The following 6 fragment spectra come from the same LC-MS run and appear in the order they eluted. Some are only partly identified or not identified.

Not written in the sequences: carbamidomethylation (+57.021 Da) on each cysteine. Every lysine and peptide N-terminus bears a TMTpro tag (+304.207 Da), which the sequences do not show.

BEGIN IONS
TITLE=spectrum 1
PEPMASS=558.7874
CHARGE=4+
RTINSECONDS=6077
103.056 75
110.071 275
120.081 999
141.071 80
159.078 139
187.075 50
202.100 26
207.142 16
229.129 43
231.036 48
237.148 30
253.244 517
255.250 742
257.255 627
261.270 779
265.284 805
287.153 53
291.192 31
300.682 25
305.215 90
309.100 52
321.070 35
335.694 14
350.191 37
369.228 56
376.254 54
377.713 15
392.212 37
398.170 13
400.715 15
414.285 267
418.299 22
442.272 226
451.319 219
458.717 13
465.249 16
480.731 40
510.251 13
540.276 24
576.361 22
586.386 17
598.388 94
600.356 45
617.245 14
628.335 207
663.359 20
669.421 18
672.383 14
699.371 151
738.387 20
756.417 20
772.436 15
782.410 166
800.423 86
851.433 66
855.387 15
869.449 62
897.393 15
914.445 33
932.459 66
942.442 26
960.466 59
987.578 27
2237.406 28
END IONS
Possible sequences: {"HDAATCFVDAGNAFK": "secure, 99%"}
Calculated monoisotopic mass: 2231.1290 Da
From protein: Alpha-soluble NSF attachment protein isoform X2 (Napa, A0A8C2LIB4)
Taxon: Cricetulus griseus
Precursor neutral mass: 2231.120 Da
Explained peaks:
120.08 → imm. F
110.07 → imm. H
414.29 → a1
442.27 → b1
451.32 → y1
628.34 → b3
782.41 → b5-H2O
699.37 → b4
598.39 → y2
305.22 → whole tag
800.42 → b5
932.46 → a6
960.47 → b6
480.73 → b6^2+
350.19 → b4^2+
942.44 → b6-H2O
669.42 → y3
400.72 → b5^2+

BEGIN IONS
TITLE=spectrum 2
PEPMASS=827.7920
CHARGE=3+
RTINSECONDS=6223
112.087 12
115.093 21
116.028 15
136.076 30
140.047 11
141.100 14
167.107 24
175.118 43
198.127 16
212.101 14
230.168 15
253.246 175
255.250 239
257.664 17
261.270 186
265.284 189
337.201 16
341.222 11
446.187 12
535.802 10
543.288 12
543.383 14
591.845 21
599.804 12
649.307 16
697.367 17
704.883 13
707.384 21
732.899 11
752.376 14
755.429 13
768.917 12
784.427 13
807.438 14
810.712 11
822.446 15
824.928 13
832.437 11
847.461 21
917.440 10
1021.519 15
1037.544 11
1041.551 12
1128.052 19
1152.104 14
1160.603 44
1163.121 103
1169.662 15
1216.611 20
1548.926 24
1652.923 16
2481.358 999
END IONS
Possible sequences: {"NDDKTPQGAVPAYLLDR": "probable, 90%"}
Calculated monoisotopic mass: 2480.3520 Da
Precursor neutral mass: 2480.354 Da
Explained peaks:
2481.36 → prec
175.12 → y1
136.08 → imm. Y
847.46 → y7
649.31 → b3
112.09 → imm. R-NH3
732.90 → b8^2+

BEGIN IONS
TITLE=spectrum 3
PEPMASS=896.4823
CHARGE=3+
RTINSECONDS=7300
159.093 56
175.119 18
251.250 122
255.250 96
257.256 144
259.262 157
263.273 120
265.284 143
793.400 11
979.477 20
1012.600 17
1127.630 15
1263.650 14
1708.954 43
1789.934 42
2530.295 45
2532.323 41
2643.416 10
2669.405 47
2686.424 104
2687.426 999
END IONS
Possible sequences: {"ETGSGGWPNGLTVDYLEKR": "probable, 90%"}
Calculated monoisotopic mass: 2686.4212 Da
Precursor neutral mass: 2686.425 Da
Explained peaks:
2687.43 → prec
159.09 → imm. W
1708.95 → y12
979.48 → b7
175.12 → y1
1012.60 → y5
1127.63 → y6
793.40 → b6

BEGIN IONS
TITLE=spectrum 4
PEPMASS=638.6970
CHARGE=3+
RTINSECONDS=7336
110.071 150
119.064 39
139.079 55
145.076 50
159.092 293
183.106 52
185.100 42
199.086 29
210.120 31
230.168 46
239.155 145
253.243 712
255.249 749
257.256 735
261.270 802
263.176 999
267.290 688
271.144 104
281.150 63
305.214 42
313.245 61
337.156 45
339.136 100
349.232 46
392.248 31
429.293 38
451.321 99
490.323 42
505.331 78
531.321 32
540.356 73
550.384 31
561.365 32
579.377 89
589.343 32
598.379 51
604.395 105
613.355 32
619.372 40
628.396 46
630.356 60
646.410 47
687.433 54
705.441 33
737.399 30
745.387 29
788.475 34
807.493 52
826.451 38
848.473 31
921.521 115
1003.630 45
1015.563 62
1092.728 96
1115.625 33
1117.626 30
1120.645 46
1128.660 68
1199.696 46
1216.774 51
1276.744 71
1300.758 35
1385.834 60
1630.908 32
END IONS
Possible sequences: {"SIVTTDWDLQK": "probable, 90%"}
Calculated monoisotopic mass: 1913.0755 Da
From protein: Proprotein convertase subtilisin/kexin type 7 (Pcsk7, G3IAK2)
Taxon: Cricetulus griseus
Precursor neutral mass: 1913.069 Da
Explained peaks:
159.09 → imm. W
921.52 → b6
604.40 → b3
451.32 → y1
579.38 → y2
505.33 → b2
687.43 → b4-H2O
807.49 → y4
305.21 → whole tag
788.48 → b5-H2O
705.44 → b4
561.37 → y2-H2O
392.25 → b1

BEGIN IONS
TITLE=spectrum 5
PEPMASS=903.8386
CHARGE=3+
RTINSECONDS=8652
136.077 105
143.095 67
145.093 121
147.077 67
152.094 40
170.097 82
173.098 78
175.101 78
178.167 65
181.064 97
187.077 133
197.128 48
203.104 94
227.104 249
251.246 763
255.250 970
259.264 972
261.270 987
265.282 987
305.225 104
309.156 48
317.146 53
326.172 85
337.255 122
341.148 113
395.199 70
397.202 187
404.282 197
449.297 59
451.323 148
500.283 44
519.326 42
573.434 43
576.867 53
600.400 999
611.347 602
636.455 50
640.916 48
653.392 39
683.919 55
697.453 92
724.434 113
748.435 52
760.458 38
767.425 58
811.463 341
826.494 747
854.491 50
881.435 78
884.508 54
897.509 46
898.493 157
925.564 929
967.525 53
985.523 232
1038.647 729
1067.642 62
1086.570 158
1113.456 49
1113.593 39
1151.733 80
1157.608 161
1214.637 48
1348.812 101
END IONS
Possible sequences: {"VPVPEVLLQSEGATSSSICK": "secure, 99%"}
Calculated monoisotopic mass: 2708.4916 Da
Precursor neutral mass: 2708.494 Da
Explained peaks:
600.40 → b3
925.56 → b6
826.49 → b5
1038.65 → b7
611.35 → y2
811.46 → y4
985.52 → y6
404.28 → b1
1157.61 → y8
1086.57 → y7
898.49 → y5
451.32 → y1
724.43 → y3
1348.81 → b10-H2O
697.45 → b4
326.17 → internal-VPE
1151.73 → b8
317.15 → internal-GATS
967.53 → y6-H2O
1214.64 → y9
197.13 → internal-PV

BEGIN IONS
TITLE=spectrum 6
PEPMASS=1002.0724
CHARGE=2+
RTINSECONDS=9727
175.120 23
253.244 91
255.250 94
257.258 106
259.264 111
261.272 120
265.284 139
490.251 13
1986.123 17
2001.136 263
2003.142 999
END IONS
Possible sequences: {"QNGTVVGTDIAELLLR": "uncertain, 60%"}
Precursor neutral mass: 2002.130 Da
Explained peaks:
2003.14 → prec
175.12 → y1

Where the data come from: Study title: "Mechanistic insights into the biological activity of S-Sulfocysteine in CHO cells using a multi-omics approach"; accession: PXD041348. The sample under study is from Cricetulus griseus. The sample: run type: fraction series; strain: CHO-K1 GS; material: cells; extract: tryptic peptides, high pH reversed-phase fraction; fraction: fraction 3. The peptides come from proteins digested with trypsin. Note that the instrument was timsTOF Pro.